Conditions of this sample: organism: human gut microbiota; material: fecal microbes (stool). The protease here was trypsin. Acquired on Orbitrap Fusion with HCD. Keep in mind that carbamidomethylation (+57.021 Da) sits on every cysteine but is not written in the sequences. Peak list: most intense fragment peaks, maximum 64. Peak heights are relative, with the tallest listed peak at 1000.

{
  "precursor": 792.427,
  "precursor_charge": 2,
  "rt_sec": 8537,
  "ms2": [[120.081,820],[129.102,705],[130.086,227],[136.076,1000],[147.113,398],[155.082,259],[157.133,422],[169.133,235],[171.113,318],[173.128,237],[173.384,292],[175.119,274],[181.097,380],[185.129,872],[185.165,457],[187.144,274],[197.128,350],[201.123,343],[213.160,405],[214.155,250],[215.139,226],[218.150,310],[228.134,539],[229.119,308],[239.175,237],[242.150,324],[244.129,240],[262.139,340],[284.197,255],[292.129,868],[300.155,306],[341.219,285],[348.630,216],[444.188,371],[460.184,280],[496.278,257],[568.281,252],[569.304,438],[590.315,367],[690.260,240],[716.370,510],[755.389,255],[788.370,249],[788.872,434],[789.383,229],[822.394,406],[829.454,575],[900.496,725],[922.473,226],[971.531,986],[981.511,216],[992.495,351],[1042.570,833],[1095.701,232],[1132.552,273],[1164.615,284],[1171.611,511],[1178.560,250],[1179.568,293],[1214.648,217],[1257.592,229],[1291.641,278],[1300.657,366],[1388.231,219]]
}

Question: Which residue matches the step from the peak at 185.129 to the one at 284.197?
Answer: Gap of 99.068 observed, consistent with residue mass 99.068 for valine (V).

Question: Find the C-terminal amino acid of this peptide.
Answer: Lysine, written K.

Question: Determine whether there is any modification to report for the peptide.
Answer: No, none.

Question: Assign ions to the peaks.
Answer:
147.11  y1
569.30  y5
716.37  y6
829.45  y7
900.50  y8
971.53  y9
1042.57  y10
1171.61  y11
1300.66  y12
185.13  b2
284.20  b3
755.39  b8
129.10  y1-H2O
130.09  y1-NH3
157.13  a2
300.16  int. AVE
120.08  imm. F

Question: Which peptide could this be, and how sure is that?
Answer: LAVEEAAALFGEHVK (confidence 0.99)

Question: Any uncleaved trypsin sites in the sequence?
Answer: None.